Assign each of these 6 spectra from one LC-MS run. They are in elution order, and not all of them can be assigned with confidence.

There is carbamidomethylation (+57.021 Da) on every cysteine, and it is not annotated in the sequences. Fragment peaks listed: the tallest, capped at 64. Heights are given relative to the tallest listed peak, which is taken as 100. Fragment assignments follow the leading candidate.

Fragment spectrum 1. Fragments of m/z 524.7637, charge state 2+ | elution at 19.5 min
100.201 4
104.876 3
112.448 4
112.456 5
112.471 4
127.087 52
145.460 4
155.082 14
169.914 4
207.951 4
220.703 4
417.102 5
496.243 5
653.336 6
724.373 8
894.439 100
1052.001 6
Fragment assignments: nothing assigned
ID: unknown

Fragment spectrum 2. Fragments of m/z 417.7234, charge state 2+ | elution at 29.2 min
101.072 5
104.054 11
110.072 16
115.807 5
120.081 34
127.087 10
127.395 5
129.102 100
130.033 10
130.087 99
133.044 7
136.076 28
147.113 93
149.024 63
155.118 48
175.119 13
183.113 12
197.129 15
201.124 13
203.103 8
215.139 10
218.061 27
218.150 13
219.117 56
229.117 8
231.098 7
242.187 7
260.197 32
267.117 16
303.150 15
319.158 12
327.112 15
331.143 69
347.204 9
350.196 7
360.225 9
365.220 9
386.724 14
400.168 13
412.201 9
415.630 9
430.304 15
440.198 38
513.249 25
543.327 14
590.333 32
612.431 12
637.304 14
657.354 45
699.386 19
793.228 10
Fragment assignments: nothing assigned
ID: unknown

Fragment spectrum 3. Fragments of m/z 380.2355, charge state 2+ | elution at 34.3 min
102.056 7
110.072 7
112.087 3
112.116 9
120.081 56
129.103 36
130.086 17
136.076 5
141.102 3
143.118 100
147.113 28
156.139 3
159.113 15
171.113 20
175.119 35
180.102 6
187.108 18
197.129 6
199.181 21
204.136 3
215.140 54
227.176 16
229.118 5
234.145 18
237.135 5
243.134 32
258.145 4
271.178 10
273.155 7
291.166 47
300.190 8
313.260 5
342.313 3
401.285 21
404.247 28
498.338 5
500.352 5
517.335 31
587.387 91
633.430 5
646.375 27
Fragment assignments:
147.11 y1 +K
234.15 y2 +S
291.17 y3 +G
404.25 y4 +L
517.34 y5 +L
646.38 y6 +E
243.13 b2 +LE
129.10 y1-18
130.09 y1-17
273.16 y3-18
215.14 a2
258.15 int(LGS)
102.06 imm E
ID: LELLGSK (confidence 98%)

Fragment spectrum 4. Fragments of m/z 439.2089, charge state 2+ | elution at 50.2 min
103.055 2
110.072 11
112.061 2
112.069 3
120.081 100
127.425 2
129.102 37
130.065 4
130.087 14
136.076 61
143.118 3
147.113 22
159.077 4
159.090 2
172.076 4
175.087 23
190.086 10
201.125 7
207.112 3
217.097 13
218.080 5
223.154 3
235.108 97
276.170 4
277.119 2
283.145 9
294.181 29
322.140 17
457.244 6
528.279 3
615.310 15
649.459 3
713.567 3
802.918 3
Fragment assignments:
147.11 y1 +K
294.18 y2 +F
457.24 y3 +Y
528.28 y4 +A
615.31 y5 +S
129.10 y1-18
130.09 y1-17
276.17 y2-18
235.11 a2
322.14 a3
159.08 int(SA)
120.08 imm F
136.08 imm Y
ID: DFSAYFK (confidence 95%)

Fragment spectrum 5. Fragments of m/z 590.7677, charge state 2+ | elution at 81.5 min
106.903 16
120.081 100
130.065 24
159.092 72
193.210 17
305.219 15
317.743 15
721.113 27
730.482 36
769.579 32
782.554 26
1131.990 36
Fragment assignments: nothing assigned
ID: unassigned

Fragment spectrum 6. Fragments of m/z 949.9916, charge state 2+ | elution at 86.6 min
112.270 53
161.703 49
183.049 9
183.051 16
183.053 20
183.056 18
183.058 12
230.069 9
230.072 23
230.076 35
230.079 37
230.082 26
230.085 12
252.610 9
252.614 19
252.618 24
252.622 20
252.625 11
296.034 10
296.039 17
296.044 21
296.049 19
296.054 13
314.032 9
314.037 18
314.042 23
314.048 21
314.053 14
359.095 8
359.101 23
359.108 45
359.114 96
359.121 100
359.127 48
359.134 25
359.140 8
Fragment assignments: nothing assigned
ID: unknown

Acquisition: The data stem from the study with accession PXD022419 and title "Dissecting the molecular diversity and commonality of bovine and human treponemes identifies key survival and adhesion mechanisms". Sample conditions: organism: Treponema pedis; material: cell pellet. The proteins had been digested by trypsin. Instrument: Q Exactive.